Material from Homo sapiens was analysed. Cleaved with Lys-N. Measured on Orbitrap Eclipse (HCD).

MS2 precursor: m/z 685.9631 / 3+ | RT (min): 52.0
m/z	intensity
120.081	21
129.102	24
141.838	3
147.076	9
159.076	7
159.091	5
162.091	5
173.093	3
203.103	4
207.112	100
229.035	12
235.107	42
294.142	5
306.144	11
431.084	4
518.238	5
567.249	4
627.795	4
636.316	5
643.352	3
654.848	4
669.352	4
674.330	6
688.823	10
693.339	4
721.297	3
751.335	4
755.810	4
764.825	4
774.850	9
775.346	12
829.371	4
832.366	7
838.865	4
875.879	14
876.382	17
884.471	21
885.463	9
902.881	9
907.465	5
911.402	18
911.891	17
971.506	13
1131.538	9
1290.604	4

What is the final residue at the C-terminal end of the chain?
It is glutamine (Q).

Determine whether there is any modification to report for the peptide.
Yes. To report: carbamidomethylation on C11.

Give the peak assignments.
- 147.076: y1
- 294.142: y2
- 518.238: y4
- 674.330: y5
- 884.471: y7
- 971.506: y8
- 1131.538: y9
- 688.823: y12++
- 774.850: y14++
- 832.366: y15++
- 875.879: y16++
- 911.402: y17++
- 235.107: b2
- 306.144: b3
- 902.881: y17-NH3++
- 829.371: b16-H2O++
- 207.112: a2
- 159.076: internal AS
- 120.081: immonium F
- 775.346: y14++ M+1
- 876.382: y16++ M+1

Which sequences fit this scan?
SFASDGDSGTC[Carbamidomethyl]SPLRHSFQ (prob. 0.99)

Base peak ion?
The ion observed at m/z 207.112 is a2. It represents the first 2 residues (SF), charge 1+, minus CO.

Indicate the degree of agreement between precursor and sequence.
Error in ppm: -3.8 (calculated m/z 685.9657).